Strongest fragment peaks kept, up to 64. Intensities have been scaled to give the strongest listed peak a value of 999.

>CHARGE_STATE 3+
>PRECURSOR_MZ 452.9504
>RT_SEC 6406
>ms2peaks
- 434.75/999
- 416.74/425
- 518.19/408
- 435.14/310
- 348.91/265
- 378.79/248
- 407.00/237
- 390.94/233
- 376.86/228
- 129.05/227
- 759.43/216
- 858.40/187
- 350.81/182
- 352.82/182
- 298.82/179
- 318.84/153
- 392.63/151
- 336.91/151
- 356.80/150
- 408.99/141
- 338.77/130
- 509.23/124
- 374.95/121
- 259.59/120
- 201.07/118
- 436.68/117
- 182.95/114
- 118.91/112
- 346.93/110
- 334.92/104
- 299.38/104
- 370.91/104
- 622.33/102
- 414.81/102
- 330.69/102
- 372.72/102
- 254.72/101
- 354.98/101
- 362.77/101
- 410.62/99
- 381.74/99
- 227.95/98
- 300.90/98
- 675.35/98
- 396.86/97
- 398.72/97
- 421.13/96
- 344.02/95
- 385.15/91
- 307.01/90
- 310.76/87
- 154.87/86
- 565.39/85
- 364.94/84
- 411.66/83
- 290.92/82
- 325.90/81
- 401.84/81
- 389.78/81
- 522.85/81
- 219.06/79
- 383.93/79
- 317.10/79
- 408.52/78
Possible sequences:
* LNATVVKLPFVR, almost certain, 99%
Mods: none
Calculated mass: 1355.8289 Da
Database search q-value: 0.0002
Source protein: Aminomethyltransferase (gcvT, Q0K5P5)
Organism: Cupriavidus necator
Order taken from the database: A3-V5, K7-L8, F10-R12
Fragment assignments:
227.95: b2+
421.13: y3+
518.19: y4+
565.39: y10++
622.33: y11++
759.43: y6+
858.40: y7+

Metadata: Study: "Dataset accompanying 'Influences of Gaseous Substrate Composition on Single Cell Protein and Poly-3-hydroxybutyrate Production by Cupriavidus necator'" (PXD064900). Material from Cupriavidus necator H16 was analysed. The peptides come from proteins digested with trypsin. The experiment used Orbitrap Fusion Lumos as its mass spectrometer. The fragment scans are low resolution (about ±0.5 m/z).